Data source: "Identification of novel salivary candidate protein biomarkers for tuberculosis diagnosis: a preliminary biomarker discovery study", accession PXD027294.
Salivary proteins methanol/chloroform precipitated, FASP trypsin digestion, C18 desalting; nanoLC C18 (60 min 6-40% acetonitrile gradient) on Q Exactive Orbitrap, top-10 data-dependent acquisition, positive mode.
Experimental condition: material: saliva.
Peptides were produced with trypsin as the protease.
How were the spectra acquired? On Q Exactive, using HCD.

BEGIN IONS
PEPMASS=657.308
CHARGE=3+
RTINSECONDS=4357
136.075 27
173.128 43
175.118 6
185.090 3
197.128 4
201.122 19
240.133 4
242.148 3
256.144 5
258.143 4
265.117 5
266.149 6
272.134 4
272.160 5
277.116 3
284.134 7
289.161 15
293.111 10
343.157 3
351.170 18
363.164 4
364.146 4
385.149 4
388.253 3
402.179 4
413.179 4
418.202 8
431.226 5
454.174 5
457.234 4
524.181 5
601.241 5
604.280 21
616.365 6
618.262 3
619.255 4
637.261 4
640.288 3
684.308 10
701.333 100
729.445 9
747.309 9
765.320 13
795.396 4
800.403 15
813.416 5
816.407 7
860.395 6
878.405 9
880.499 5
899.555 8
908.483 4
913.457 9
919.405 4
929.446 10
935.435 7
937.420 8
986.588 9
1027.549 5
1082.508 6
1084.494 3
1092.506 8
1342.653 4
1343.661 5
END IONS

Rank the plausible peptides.
QLC(cam)SFEIYEVPWENR, probability 0.99

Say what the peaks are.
[(136.08, "imm Y"), (175.12, "y(1)"), (197.13, "VP internal"), (242.15, "b(2)"), (265.12, "YE-CO internal"), (272.13, "y(2)-NH3"), (277.12, "FE internal"), (289.16, "y(2)"), (293.11, "YE internal"), (351.17, "y(5)++"), (364.15, "SFE internal"), (385.15, "b(3)-NH3"), (402.18, "b(3)"), (413.18, "PWE internal"), (418.20, "y(3)"), (524.18, "C(cam)SFE internal"), (604.28, "y(4)"), (618.26, "b(5)-H2O"), (619.26, "b(5)-NH3"), (684.31, "y(5)-NH3"), (701.33, "y(5)"), (747.31, "b(6)-H2O"), (765.32, "b(6)"), (800.40, "y(6)"), (860.40, "b(7)-H2O"), (878.41, "b(7)"), (929.45, "y(7)"), (1092.51, "y(8)")]

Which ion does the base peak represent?
Ion: y(5). m/z: 701.333. Corresponds to the last 5 residues (PWENR), charge 1+.

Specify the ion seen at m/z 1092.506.
The signal at m/z 1092.506 is annotated y(8): the last 8 residues (YEVPWENR), charge 1+.

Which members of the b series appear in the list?
b2, b3, b6 and b7.

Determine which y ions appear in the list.
y1, y2, y3, y4, y5, y6, y7 and y8.